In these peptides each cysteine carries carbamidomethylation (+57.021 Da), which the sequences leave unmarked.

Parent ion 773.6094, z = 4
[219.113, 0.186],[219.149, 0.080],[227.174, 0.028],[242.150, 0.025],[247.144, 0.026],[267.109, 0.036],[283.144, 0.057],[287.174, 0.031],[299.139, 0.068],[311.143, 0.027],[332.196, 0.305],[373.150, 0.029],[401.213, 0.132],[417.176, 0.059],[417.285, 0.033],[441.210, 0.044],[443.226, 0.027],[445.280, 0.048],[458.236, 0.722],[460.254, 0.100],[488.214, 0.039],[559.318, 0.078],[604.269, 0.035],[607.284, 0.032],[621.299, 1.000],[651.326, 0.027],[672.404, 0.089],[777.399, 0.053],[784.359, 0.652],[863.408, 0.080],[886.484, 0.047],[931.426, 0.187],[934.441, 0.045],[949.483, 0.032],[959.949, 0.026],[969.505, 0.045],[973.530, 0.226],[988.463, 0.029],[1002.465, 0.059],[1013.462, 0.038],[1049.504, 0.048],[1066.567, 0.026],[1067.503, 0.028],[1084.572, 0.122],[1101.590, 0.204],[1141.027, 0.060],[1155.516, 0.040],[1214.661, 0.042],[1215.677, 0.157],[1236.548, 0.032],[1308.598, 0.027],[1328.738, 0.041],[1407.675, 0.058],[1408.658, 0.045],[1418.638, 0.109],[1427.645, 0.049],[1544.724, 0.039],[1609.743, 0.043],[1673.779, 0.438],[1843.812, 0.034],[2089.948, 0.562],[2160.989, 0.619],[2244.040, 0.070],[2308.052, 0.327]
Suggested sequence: VFM[+15.9949]TRPDALTCVHEPFGDAFYYGPER (0.99)
Modifications: oxidation on M3
Monoisotopic mass: 3090.4004 Da
Precursor mass error: +2.6 ppm
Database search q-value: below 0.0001
Precursor neutral mass: 3090.408 Da
Fragment annotation:
[219.113, 0.186] n/a,[219.149, 0.080] a2,[227.174, 0.028] n/a,[242.150, 0.025] n/a,[247.144, 0.026] b2,[267.109, 0.036] HE internal,[283.144, 0.057] n/a,[287.174, 0.031] n/a,[299.139, 0.068] n/a,[311.143, 0.027] n/a,[332.196, 0.305] n/a,[373.150, 0.029] n/a,[401.213, 0.132] y3,[417.176, 0.059] PFGD internal,[417.285, 0.033] n/a,[441.210, 0.044] y4-NH3,[443.226, 0.027] n/a,[445.280, 0.048] n/a,[458.236, 0.722] y4,[460.254, 0.100] n/a,[488.214, 0.039] PFGDA internal,[559.318, 0.078] n/a,[604.269, 0.035] y5-NH3,[607.284, 0.032] n/a,[621.299, 1.000] y5,[651.326, 0.027] b5,[672.404, 0.089] n/a,[777.399, 0.053] n/a,[784.359, 0.652] y6,[863.408, 0.080] b7,[886.484, 0.047] n/a,[931.426, 0.187] y7,[934.441, 0.045] b8,[949.483, 0.032] n/a,[959.949, 0.026] n/a,[969.505, 0.045] n/a,[973.530, 0.226] n/a,[988.463, 0.029] n/a,[1002.465, 0.059] y8,[1013.462, 0.038] n/a,[1049.504, 0.048] n/a,[1066.567, 0.026] n/a,[1067.503, 0.028] n/a,[1084.572, 0.122] b10-CH4SO,[1101.590, 0.204] n/a,[1141.027, 0.060] n/a,[1155.516, 0.040] n/a,[1214.661, 0.042] n/a,[1215.677, 0.157] n/a,[1236.548, 0.032] n/a,[1308.598, 0.027] b11,[1328.738, 0.041] n/a,[1407.675, 0.058] b12,[1408.658, 0.045] n/a,[1418.638, 0.109] y12,[1427.645, 0.049] n/a,[1544.724, 0.039] b13,[1609.743, 0.043] n/a,[1673.779, 0.438] b14,[1843.812, 0.034] n/a,[2089.948, 0.562] b18,[2160.989, 0.619] b19,[2244.040, 0.070] b20-CH4SO,[2308.052, 0.327] b20
Probably co-isolated: FALLQSDVLVQGQK, 2+, precursor 773.44. Ions: 219.113 (b2), 332.196 (b3), 445.280 (b4), 460.254 (y4), 559.318 (y5), 672.404 (y6), 973.530 (y9), 1101.590 (y10)

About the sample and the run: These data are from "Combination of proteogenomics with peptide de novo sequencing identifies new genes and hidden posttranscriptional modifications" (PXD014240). The sample material stems from Sordaria macrospora. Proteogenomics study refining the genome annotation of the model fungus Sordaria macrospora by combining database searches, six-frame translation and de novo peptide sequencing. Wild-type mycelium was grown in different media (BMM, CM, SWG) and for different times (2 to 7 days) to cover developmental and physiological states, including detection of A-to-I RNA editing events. Sample details: strain: R19027 (wild type); genotype: wild type; genome: PRJNA391581; material: mycelium; time: 7 days; medium: BMM liquid medium; method: trypsin digestion, pH 8. Peptides were generated by digestion with trypsin.